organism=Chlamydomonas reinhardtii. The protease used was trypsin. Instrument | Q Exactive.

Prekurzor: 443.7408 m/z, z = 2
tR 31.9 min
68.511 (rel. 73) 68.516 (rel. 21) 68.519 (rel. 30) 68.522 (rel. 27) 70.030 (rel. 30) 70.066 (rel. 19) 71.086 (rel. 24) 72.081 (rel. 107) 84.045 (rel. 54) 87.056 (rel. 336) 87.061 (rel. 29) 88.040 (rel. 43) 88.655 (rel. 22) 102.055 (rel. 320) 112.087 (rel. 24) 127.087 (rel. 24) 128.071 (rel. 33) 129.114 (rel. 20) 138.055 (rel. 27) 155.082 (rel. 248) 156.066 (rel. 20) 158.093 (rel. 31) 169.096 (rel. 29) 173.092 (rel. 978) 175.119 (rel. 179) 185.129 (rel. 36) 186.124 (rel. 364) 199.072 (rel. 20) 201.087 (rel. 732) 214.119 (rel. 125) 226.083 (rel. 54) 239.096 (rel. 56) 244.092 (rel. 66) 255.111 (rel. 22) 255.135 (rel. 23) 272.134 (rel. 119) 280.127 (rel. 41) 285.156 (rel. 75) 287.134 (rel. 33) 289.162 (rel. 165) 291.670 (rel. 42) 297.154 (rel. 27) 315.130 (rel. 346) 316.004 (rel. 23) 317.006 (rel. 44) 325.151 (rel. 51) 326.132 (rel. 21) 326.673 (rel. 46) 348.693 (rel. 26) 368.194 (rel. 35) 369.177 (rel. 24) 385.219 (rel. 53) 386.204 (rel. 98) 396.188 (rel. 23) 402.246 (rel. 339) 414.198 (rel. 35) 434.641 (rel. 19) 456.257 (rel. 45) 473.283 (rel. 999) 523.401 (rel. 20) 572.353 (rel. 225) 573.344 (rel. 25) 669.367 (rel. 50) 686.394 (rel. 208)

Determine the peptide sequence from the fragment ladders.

Converting the precursor at m/z 443.7408 (2+) to neutral mass gives 885.467 Da.

y-ion ladder, read starting at the C-terminus, from H2O plus a proton (19.018):
y1 175.119: +156.101 = R
y2 289.162: +114.043 = N
y3 402.246: +113.084 = L/I
y4 473.283: +71.037 = A
y5 572.353: +99.070 = V
y6 686.394: +114.041 = N
Whole peptide (MH+) minus the last y ion: 200.08 = maybe A + E; order not shown

b series, read from the N-terminus, beginning at a proton (1.007):
b2 201.087: +200.080 = maybe A + E; order not shown
b3 315.130: +114.043 = N
b4 414.198: +99.068 = V

That gives <gap 200.080>NVALNR; these steps do not settle the rest. Read L as L or I.

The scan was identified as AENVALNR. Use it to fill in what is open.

200.080: AE, 200.080 by calculation
Whole peptide: calculated 885.467 Da, measured 885.467.

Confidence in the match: 99%
Peak identities:
immonium V 72.081
immonium E-H2O 84.045
immonium N 87.056
immonium E 102.055
immonium R-NH3 112.087
immonium R 129.114
y1-NH3 158.093
a2 173.092
y1 175.119
internal AL 185.129
internal NV-CO 186.124
b2 201.087
internal NV 214.119
internal EN-H2O 226.083
internal EN 244.092
y2-NH3 272.134
internal NVA 285.156
a3 287.134
y2 289.162
b3 315.130
y3-NH3 385.219
a4 386.204
b4-H2O 396.188
y3 402.246
b4 414.198
y4-NH3 456.257
y4 473.283
y5 572.353
y6-NH3 669.367
y6 686.394